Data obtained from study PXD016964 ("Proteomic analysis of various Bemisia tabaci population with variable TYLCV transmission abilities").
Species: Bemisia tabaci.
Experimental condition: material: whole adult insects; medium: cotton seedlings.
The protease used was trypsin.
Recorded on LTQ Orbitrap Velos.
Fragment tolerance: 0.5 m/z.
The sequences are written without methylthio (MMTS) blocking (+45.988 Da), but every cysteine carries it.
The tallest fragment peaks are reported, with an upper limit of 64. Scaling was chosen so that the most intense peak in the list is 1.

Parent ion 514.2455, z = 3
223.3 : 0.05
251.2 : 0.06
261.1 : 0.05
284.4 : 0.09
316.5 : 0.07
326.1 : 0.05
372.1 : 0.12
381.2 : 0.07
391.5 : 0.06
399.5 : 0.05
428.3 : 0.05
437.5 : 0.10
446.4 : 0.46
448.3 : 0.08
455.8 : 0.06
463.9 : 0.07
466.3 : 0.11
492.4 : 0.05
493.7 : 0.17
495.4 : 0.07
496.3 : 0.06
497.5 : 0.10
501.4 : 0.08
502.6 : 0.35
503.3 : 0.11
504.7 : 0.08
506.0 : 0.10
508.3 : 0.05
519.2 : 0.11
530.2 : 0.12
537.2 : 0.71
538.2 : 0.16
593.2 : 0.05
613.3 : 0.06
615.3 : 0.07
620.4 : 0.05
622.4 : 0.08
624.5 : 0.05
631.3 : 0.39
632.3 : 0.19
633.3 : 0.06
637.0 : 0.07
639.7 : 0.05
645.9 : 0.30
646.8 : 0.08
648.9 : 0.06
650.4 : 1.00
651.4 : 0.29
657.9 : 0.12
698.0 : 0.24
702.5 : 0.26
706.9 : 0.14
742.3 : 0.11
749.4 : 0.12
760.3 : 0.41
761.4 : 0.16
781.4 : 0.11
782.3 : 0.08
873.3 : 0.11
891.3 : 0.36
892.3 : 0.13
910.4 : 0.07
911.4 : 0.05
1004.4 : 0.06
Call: HINTAIMETMDHK, confident
Mods: none
Molecular formula: C64H105N19O21S2
Monoisotopic mass: 1539.7174 Da
Precursor error: -1.8 ppm
Backbone bonds with an ion: 9 of 12
Protein match: 6-pyruvoyltetrahydropterin synthase (BEMITA_LOCUS11838, A0A9P0F5Z7)
Precursor neutral mass: 1539.715 Da
Residues whose order the peaks leave open: N3-T4, M10-H12
Peak labels: 650.4 = b6+, 537.2 = b5+, 446.4 = y7++, 760.3 = y6+, 631.3 = y5+, 891.3 = y7+, 502.6 = y8++, 645.9 = y11++, 651.4 = b6+ isotope, 702.5 = y12++, 698.0 = b12++, 632.3 = y5+ isotope, 493.7 = y8-H2O++, 761.4 = y6+ isotope, 892.3 = y7+ isotope, 530.2 = y4+, 519.2 = b5-H2O+, 742.3 = y6-H2O+, 873.3 = y7-H2O+, 781.4 = b7+, 466.3 = b4+, 910.4 = b8+, 455.8 = b8++, 251.2 = b2+, 1004.4 = y8+, 613.3 = y5-H2O+, 911.4 = b8+ isotope